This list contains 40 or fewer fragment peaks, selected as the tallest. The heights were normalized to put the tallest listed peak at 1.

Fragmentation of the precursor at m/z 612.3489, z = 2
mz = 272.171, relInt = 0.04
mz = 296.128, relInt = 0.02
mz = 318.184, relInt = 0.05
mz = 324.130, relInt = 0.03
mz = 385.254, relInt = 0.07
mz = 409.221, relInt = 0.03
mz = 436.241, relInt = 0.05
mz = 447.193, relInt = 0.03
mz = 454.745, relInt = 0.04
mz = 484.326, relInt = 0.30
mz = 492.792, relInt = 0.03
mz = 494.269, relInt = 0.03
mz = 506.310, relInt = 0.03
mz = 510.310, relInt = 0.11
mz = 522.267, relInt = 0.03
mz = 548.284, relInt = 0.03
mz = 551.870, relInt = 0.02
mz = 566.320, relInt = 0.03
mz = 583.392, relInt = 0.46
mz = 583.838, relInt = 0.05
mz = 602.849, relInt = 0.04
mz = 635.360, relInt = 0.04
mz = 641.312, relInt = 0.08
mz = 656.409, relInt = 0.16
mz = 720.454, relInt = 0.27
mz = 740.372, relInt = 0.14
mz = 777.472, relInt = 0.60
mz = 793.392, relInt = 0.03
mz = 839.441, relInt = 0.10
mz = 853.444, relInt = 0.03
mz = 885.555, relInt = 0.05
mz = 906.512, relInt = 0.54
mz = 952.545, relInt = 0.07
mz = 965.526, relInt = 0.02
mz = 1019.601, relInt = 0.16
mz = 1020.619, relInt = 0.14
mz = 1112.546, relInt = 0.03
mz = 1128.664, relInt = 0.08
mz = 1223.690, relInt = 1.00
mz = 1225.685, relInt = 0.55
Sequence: GFIEGHVVIPR, almost certain, 99%
Mods: none
Molecular formula: C57H90N16O14
Error: +0.8 ppm
Explained intensity: 71%
Bond coverage: 9 of 10
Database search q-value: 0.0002
Source protein: CD44 antigen (CD44, P16070)
Protein positions: 80-90
Precursor neutral mass: 1222.683 Da
Order taken from the database: P10-R11
Annotated peaks: 272.17: y2, 385.25: y3, 484.33: y4, 583.39: y5, 720.45: y6, 777.47: y7, 906.51: y8, 1019.60: y9, 510.31: y9²⁺, 583.84: y10²⁺, 318.18: b3, 641.31: b6, 740.37: b7, 839.44: b8, 1223.69: precursor, 324.13: internal-EGH

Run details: Sample origin: Homo sapiens. The peptides come from proteins digested with trypsin. Instrument of acquisition: maXis.